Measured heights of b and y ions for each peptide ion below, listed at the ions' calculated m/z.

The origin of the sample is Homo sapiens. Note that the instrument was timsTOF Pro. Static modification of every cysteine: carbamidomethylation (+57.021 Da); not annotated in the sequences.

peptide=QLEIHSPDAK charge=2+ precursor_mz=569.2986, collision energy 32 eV
<peaks>
218.150(864) y2
371.193(482) b3
430.230(418) y4
484.277(269) b4
517.262(999) y5
621.336(248) b5
654.321(595) y6
767.405(361) y7
896.447(383) y8
920.447(850) b8
991.484(468) b9
1009.531(517) y9
</peaks>

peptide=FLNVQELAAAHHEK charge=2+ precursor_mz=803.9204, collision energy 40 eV
<peaks>
261.160(965) b2
375.203(593) b3
413.214(999) y3
474.271(525) b4
550.273(813) y4
602.330(347) b5
621.310(660) y5
692.347(660) y6
731.372(525) b6
763.385(762) y7
844.456(491) b7
876.469(728) y8
915.493(542) b8
986.531(711) b9
1005.511(804) y9
1057.568(356) b10
1133.570(525) y10
1232.638(347) y11
1331.686(863) b12
1346.681(517) y12
</peaks>

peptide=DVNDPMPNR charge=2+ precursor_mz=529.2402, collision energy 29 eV
<peaks>
329.146(124) b3
386.215(129) y3
444.173(121) b4
517.255(136) y4
541.225(181) b5
614.308(999) y5
729.335(39) y6
843.378(270) y7
</peaks>

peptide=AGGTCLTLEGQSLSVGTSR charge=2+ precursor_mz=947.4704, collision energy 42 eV
<peaks>
363.199(495) y3
420.220(74) y4
560.250(801) b6
606.321(842) y6
661.297(735) b7
774.381(660) b8
903.424(388) b9
934.495(875) y9
960.445(438) b10
991.517(999) y10
1088.504(471) b11
1120.559(537) y11
1233.643(850) y12
1334.691(413) y13
1447.775(627) y14
</peaks>

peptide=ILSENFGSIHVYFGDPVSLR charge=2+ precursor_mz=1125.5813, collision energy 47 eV
<peaks>
571.356(999) y5
890.473(280) y8
1098.558(165) b10
1152.605(611) y10
1289.664(337) y11
</peaks>

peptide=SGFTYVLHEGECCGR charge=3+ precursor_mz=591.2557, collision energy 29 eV
<peaks>
292.129(194) b3
393.177(208) b4
502.687(999) y8 2+
552.202(165) y4
556.240(187) b5
559.229(258) y9 2+
608.763(268) y10 2+
681.244(155) y5
690.295(254) y11 2+
690.798(288) b12 2+
738.266(220) y6
740.819(384) y12 2+
814.353(235) y13 2+
842.864(146) y14 2+
867.308(311) y7
1004.367(155) y8
1117.451(178) y9
1216.520(144) y10
1380.589(130) b12
</peaks>